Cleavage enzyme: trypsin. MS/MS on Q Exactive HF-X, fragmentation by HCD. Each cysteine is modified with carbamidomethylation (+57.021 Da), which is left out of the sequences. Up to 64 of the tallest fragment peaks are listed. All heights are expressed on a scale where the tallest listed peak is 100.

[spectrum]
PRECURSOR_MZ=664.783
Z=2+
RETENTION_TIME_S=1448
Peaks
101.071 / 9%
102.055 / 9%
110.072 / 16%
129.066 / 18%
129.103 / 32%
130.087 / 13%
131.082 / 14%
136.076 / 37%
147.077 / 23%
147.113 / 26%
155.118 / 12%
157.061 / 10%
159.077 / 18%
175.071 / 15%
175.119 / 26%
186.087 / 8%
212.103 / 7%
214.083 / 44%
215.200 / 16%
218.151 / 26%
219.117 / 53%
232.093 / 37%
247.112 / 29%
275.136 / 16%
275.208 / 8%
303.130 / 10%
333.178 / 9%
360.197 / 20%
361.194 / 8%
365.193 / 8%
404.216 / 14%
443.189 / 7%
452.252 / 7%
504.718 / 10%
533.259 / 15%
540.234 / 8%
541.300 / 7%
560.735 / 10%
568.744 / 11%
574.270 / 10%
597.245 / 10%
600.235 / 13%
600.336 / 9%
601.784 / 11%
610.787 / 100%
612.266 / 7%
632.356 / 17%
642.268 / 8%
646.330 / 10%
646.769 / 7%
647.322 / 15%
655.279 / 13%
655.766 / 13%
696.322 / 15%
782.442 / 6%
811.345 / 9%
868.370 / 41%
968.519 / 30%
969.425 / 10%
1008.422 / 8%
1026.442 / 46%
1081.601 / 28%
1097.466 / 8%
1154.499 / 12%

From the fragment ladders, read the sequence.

Taking the precursor at m/z 664.783 with its charge of 2+, we get a neutral mass of 1327.551 Da.

For the y series, read from the C-terminus and start from water plus a proton (19.018):
y1 147.113: +128.095 = K
y2 218.151: +71.038 = A
y3 333.178: +115.027 = D
y4 404.216: +71.038 = A
y5 533.259: +129.043 = E
y6 696.322: +163.063 = Y
y7 811.345: +115.023 = D
y8 868.370: +57.025 = G
y9 969.425: +101.055 = T
y10 1026.442: +57.017 = G
y(n) 1154.499: +128.057 = a mass that would fit Q, or A + G
Mass difference, last y ion to MH+: 174.06 = perhaps S + S

b fragments, read from the N-terminus, starting with one proton (1.007):
b2 175.071: +174.064 = perhaps S + S
b3 232.093: +57.022 = G
b4 303.130: +71.037 = A

These steps get as far as <174.064>GAGTGDYEADAK, leaving the gaps open.

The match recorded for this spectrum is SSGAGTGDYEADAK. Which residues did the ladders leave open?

- SS: calculated 174.064, observed 174.064
Whole peptide: calculated 1327.553 Da, measured 1327.551.

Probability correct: 99%
Fragment ions: 101.071 -> int GA-CO, 102.055 -> imm(E), 129.066 -> int GA, 129.103 -> y1-H2O, 130.087 -> y1-NH3, 131.082 -> int GT-CO, 136.076 -> imm(Y), 147.077 -> a2, 147.113 -> y1, 157.061 -> b2-H2O, 159.077 -> int GT, 175.071 -> b2, 186.087 -> int GAG, 214.083 -> b3-H2O, 218.151 -> y2, 232.093 -> b3, 275.136 -> a4, 303.130 -> b4, 333.178 -> y3, 404.216 -> y4, 443.189 -> b6-H2O, 504.718 -> y10-H2O^2, 533.259 -> y5, 540.234 -> y11-H2O^2, 568.744 -> y12-H2O^2, 612.266 -> y13-H2O^2, 696.322 -> y6, 811.345 -> y7, 868.370 -> y8, 969.425 -> y9, 1008.422 -> y10-H2O, 1026.442 -> y10, 1154.499 -> y12